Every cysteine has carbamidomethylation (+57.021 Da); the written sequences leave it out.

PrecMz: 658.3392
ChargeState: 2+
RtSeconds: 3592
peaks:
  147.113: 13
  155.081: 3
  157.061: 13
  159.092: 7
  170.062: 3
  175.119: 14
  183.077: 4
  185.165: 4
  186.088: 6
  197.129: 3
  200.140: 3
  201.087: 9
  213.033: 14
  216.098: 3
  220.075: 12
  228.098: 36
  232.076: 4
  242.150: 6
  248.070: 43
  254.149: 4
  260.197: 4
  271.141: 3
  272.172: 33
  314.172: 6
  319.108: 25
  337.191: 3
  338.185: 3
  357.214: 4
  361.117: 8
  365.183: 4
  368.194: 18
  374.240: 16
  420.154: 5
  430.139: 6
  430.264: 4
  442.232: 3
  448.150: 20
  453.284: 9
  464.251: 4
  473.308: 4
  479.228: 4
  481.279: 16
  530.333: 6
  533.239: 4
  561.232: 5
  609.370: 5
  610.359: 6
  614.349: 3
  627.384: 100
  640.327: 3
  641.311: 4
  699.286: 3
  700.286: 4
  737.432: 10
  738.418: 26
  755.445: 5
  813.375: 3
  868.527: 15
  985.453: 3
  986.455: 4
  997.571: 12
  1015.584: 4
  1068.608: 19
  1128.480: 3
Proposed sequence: SCAELQPGVNIK
Match confidence: 0.99
Could also be: none
PTMs: only the fixed ones | Monoisotopic mass: 1314.6602 Da | Precursor mass error: +2.8 ppm | Share of listed intensity explained: 67% | Residues the ladder does not order: S1-C2
Ion assignments:
147.11  y1+
155.08  internal-PG
183.08  internal-AE-H2O
201.09  internal-AE
220.08  a2+
232.08  internal-CA
242.15  internal-LQ
248.07  b2+
254.15  internal-PGV
260.20  y2+
271.14  internal-GVN
314.17  internal-AEL
319.11  b3+
357.21  y3-NH3+
361.12  internal-CAE
368.19  internal-PGVN
374.24  y3+
420.15  a4+
430.14  b4-H2O+
442.23  internal-AELQ
448.15  b4+
473.31  y4+
481.28  internal-PGVNI
530.33  y5+
533.24  a5+
561.23  b5+
610.36  y6-NH3+
627.38  y6+
738.42  y7-NH3+
755.45  y7+
868.53  y8+
997.57  y9+
1068.61  y10+

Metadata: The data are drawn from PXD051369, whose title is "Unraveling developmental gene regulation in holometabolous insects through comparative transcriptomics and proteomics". The sample was sourced from Bombyx mori. Sample details: material: whole animal; time: egg, freshly laid (white); stage: egg. Proteolysis: trypsin. The instrument in this experiment was Orbitrap Exploris 480; ions were fragmented by HCD.